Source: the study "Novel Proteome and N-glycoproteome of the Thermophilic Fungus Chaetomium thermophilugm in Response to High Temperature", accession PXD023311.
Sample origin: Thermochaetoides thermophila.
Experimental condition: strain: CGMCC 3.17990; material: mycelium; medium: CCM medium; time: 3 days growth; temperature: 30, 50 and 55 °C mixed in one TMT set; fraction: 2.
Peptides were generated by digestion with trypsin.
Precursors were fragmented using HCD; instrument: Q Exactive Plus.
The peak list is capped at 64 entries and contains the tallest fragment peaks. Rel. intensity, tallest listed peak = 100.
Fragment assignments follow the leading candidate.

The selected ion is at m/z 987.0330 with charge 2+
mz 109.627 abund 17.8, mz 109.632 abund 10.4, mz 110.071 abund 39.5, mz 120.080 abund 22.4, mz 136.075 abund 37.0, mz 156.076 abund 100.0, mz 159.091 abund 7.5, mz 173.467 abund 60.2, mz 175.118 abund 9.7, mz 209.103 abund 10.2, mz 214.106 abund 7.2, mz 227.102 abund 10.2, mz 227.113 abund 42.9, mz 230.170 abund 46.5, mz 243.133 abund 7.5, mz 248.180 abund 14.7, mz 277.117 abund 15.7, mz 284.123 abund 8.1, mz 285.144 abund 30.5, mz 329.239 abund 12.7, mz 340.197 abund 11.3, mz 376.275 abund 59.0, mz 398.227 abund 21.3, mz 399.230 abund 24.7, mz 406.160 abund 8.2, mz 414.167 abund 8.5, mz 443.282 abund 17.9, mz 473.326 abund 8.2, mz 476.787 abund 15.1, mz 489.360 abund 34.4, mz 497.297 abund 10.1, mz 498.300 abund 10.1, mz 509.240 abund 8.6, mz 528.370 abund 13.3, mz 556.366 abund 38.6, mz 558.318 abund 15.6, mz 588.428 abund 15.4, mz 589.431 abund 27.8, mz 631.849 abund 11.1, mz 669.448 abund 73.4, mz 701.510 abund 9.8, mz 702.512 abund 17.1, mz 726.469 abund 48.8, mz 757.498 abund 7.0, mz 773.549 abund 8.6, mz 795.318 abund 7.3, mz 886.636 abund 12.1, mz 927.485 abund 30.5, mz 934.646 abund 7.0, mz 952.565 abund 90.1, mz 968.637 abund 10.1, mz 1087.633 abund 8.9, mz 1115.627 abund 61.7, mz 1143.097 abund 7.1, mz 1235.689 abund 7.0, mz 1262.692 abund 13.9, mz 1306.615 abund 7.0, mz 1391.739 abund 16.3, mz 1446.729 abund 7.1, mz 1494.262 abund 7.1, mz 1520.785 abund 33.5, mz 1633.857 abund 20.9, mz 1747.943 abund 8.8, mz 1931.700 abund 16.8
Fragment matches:
156.076 y1
952.565 b7
669.448 b4
1115.627 b8
726.469 b5
230.170 cleaved tag
227.113 y2
110.071 Imm-H
556.366 b3
136.075 Imm-Y
1520.785 b11
120.080 Imm-F
1633.857 b12
443.282 b2
1391.739 b10
277.117 int. FE
1262.692 b9
528.370 a3
329.239 b1
340.197 y3
227.102 int. PE
209.103 y2-H2O
1087.633 a8
406.160 int. FEE
284.123 int. GPE
243.133 int. EL
795.318 int. PEYFEE
Best hit: (tmt)-VNILGPEYFEELLAH 0.99
Mods: a TMT 6/10/11-plex tag on the N-terminus | Precursor mass error: +0.3 ppm | Explained intensity: 58% | Cleavages seen: 13 of 14 | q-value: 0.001 | Source protein: Acetolactate synthase small subunit-like protein (CTHT_0008710, G0S046) | Species: Chaetomium thermophilum